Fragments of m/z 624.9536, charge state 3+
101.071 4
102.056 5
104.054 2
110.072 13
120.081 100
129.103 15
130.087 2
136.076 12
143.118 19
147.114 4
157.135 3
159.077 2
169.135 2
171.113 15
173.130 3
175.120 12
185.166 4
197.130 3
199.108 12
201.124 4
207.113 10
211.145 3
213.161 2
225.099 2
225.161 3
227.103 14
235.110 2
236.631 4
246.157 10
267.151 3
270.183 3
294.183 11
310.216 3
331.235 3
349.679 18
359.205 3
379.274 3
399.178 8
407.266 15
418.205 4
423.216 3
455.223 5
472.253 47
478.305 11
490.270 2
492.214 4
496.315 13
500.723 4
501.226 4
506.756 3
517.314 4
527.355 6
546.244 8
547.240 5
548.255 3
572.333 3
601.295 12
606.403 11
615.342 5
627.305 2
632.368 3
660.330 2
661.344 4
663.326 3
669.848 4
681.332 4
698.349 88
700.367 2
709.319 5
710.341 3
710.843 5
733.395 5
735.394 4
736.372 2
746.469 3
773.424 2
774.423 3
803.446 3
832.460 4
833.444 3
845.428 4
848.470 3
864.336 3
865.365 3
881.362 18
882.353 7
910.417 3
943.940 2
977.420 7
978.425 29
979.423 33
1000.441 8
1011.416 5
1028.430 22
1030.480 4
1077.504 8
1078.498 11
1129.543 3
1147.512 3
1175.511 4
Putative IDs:
#1 FNHFYGDFFPEPEAR (prob. 99%)
Precursor error: +6.5 ppm | Explained intensity: 53% | Cleavages seen: 10 of 14 | Residues the ladder does not order: F1-H3, G6-D7, P12-E13
Peak identities: 102.056 = immonium E | 110.072 = immonium H | 120.081 = immonium F | 136.076 = immonium Y | 175.120 = y(1) | 199.108 = int. PE-CO | 227.103 = int. PE | 236.631 = y(4)²⁺ | 246.157 = y(2) | 349.679 = y(6)²⁺ | 399.178 = b(3) | 423.216 = y(7)²⁺ | 455.223 = y(4)-NH3 | 472.253 = y(4) | 546.244 = b(4) | 601.295 = y(5) | 681.332 = y(6)-NH3 | 698.349 = y(6) | 709.319 = b(5) | 845.428 = y(7) | 864.336 = b(7)-NH3 | 881.362 = b(7) | 1000.441 = a(8) | 1011.416 = b(8)-NH3 | 1028.430 = b(8) | 1147.512 = y(10)-NH3 | 1175.511 = b(9)

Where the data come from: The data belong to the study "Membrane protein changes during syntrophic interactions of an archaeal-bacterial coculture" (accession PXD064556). Species in the dataset: Nitratidesulfovibrio vulgaris str. Hildenborough and Methanococcus maripaludis S2. The sample: material: whole cells; medium: CCMA medium, anaerobic, 37 °C; time: stationary phase. Enzyme: trypsin. Acquisition: HCD on Orbitrap Exploris 480.